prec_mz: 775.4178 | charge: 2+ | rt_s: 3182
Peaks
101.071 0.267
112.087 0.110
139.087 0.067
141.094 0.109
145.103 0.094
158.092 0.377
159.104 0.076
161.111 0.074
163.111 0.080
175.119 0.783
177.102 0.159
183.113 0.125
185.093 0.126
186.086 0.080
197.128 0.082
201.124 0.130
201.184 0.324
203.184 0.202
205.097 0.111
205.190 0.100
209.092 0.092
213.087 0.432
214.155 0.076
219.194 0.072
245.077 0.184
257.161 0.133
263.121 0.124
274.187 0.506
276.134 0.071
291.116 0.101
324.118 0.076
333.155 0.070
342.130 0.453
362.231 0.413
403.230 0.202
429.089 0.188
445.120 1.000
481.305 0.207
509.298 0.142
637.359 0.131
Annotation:
m/z 175.119: y1 +R
m/z 274.187: y2 +V
m/z 403.230: y3 +E
m/z 362.231: b1 +[iTRAQ8plex]-G
m/z 509.298: b2 +F
m/z 637.359: b3 +Q
m/z 158.092: y1-NH3
m/z 257.161: y2-NH3
m/z 481.305: a2
m/z 324.118: int(PDE-H2O)
m/z 342.130: int(PDE)
m/z 101.071: imm(Q)
m/z 112.087: imm(R-NH3)
Likeliest peptide: [iTRAQ8plex]-GFQLGQPDEVR
Reliability: 99%
Modified residues: an iTRAQ 8-plex tag on the N-terminus
Chemical formula: C61[13C]7H108N19[15N]O21
Calculated mass: 1548.8203 Da
Error: +0.5 ppm
Cleavages seen: 6 of 10
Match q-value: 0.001
Protein: Nucleolar protein 4 (Nol4, D4A3P4)
Precursor neutral mass: 1548.821 Da
Residues whose order the peaks leave open: L4-D8

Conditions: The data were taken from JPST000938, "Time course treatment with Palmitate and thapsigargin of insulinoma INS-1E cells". Biological source: Rattus rattus. Experimental condition: material: INS-1E insulinoma cells; strain: INS-1E. The peptides result from digestion with trypsin. Peptides were fragmented with HCD and the spectra were recorded on LTQ Orbitrap Velos.